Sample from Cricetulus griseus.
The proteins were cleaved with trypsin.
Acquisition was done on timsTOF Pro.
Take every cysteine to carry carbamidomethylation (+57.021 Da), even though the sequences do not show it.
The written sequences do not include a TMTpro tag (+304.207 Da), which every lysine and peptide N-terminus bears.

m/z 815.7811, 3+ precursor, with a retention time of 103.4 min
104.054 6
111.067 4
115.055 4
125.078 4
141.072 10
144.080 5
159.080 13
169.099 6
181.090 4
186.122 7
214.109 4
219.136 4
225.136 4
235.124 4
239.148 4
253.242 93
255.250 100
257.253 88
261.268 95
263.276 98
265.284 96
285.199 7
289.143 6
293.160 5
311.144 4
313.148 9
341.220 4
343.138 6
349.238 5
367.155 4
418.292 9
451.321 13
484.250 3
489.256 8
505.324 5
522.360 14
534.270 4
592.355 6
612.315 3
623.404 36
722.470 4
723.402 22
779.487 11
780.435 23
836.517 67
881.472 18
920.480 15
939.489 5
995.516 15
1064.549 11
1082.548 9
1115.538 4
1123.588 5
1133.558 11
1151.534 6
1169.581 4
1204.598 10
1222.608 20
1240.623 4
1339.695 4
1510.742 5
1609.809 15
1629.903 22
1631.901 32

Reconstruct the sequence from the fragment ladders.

Precursor m/z 815.7811 at 3+ works out to 2444.321 Da neutral mass.

y ladder as read from the C-terminus, with water plus a proton (19.018) as the base:
y1 451.321: +432.303 = K(+304.21)
y2 522.360: +71.039 = A
y3 623.404: +101.044 = T
y4 722.470: +99.066 = V
y5 779.487: +57.017 = G
y6 836.517: +57.030 = G
From the final y ion to the full peptide (MH+): 1608.81 = residues left unassigned

b series, reading in from the N-terminus, initial value a proton (1.007):
b1 418.292: +417.285 = L/I with the terminal +304.21
b2 505.324: +87.032 = S
b3 592.355: +87.031 = S
b4 723.402: +131.047 = M
b5 780.435: +57.033 = G
b6 881.472: +101.037 = T
b? 995.516: +114.044 = perhaps N, or G + G
b? 1082.548: +87.032 = S
b? 1169.581: +87.033 = S
b? 1240.623: +71.042 = A
b? 1339.695: +99.072 = V
b? 1510.742: +171.047 = a gap that may be G + N (this step gives no order)
b? 1609.809: +99.067 = V

So far the sequence reads LSSMGT<114.044>SSAV<171.047>VGGVTAK, with masses in place of the unread parts. Any L could be I.

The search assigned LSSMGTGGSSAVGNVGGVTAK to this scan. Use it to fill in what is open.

114.044 = GG (calculated 114.043)
171.047 = GN (calculated 171.064)
Whole peptide: calculated 2444.319 Da, measured 2444.321.

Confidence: near certain
Peak annotations: y1 = 451.321, y2 = 522.360, y3 = 623.404, y4 = 722.470, y5 = 779.487, y6 = 836.517, b1 = 418.292, b2 = 505.324, b3 = 592.355, b4 = 723.402, b5 = 780.435, b6 = 881.472, b8 = 995.516, b9 = 1082.548, b10 = 1169.581, b11 = 1240.623, b12 = 1339.695, b14 = 1510.742, b15 = 1609.809, b7-H2O = 920.480, b9-H2O = 1064.549, b11-H2O = 1222.608, immonium M = 104.054